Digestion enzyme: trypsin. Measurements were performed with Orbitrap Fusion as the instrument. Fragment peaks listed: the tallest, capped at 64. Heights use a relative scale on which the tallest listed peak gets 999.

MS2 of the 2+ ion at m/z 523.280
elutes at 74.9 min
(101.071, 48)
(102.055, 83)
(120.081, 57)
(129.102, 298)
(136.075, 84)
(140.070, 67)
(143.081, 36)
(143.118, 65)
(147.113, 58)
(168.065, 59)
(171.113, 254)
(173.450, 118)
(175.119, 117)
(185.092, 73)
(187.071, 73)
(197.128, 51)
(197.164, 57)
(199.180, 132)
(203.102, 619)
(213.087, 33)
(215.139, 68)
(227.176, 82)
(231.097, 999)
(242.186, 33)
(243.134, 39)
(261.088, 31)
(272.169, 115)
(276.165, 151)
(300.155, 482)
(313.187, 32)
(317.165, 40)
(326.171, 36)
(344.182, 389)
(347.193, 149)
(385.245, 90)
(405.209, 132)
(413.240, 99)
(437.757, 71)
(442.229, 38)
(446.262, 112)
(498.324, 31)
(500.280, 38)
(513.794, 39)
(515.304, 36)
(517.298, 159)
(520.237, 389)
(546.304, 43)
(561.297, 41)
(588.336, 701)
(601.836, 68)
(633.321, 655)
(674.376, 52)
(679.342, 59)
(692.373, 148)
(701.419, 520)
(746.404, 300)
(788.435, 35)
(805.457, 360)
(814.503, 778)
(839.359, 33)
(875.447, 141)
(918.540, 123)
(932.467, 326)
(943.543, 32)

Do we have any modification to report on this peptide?
Nope.

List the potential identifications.
LGEILDETR
Match probability: 99%

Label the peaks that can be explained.
ion	m/z
E immonium	102.055
a2	143.118
b2	171.113
y1	175.119
y2	276.165
b3	300.155
y5^2+	317.165
a4	385.245
y3	405.209
b4	413.240
y4	520.237
y5	633.321
y6	746.404
y7	875.447
y8	932.467
Probable second peptide in the scan: TELIAAVAEK, charge 2, m/z 522.80; its peaks: y1 147.113, b2 231.097, b3 344.182, y3 347.193, y4 446.262, y5 517.298, y6 588.336, y7 701.419, y8 814.503, y9 943.543